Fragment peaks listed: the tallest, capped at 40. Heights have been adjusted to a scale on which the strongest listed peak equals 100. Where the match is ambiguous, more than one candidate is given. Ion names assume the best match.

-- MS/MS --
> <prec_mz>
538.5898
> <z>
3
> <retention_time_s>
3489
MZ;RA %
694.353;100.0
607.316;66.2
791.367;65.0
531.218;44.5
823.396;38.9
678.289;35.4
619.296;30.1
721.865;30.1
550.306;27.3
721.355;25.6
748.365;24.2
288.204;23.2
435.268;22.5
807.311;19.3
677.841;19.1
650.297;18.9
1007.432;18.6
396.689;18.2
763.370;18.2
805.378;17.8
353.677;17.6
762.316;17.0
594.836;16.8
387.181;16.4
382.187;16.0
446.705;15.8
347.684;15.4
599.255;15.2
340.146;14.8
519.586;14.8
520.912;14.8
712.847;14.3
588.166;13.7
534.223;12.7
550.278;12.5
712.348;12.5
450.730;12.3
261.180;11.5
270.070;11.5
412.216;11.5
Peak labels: 694.353: y6, 607.316: y5, 791.367: b7, 531.218: b5, 823.396: y7, 678.289: b6, 550.306: y4, 721.355: y12++, 288.204: y2, 435.268: y3, 677.841: y11++, 1007.432: b9, 763.370: a7, 805.378: y7-H2O, 387.181: b7-H2O++, 347.684: y6++, 519.586: y13+++, 712.847: y12-NH3++, 712.348: y12-H2O++
Top hit: GDSDRFLESGDFIR
Conf.: 99%
Modified residues: none
Formula: C69H104N20O25
Error: -0.4 ppm
Explained intensity: 63%
Bonds covered: 11 of 13
Observed mass: 1612.748 Da

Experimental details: The sample derives from Flavobacterium johnsoniae. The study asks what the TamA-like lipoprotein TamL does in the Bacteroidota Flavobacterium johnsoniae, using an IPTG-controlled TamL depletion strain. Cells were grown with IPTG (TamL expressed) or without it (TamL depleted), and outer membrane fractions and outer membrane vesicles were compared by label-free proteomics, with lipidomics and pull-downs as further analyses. Recorded for this sample: medium: CYE medium. Cleavage enzyme: trypsin. Acquisition instrument: timsTOF Pro.